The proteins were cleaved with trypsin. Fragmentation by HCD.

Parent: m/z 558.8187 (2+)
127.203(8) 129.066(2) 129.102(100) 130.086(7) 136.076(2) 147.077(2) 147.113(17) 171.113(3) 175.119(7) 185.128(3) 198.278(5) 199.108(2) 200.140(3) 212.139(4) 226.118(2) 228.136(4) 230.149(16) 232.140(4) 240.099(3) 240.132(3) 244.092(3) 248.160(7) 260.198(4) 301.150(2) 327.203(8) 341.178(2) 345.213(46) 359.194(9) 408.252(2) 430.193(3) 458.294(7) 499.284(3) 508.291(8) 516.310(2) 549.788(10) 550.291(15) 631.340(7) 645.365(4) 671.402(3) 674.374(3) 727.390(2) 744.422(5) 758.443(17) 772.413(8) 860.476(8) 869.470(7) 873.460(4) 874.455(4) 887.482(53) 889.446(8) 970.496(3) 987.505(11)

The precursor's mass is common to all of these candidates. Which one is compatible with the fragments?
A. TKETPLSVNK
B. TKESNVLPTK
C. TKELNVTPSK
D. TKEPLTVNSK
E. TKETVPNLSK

Candidate B.

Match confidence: 99%
Assigned peaks: y1 147.113, y2 248.160, y3 345.213, y4 458.294, y6 671.402, y7 758.443, y8 887.482, y9^2 508.291, b2 230.149, b3 359.194, b7 772.413, b8 869.470, y1-H2O 129.102, y1-NH3 130.086, y3-H2O 327.203, y9-H2O^2 499.284, b2-H2O 212.139, b3-H2O 341.178, a7 744.422, internal PT-CO 171.113, internal PT 199.108, internal SNV 301.150, internal ESNV 430.193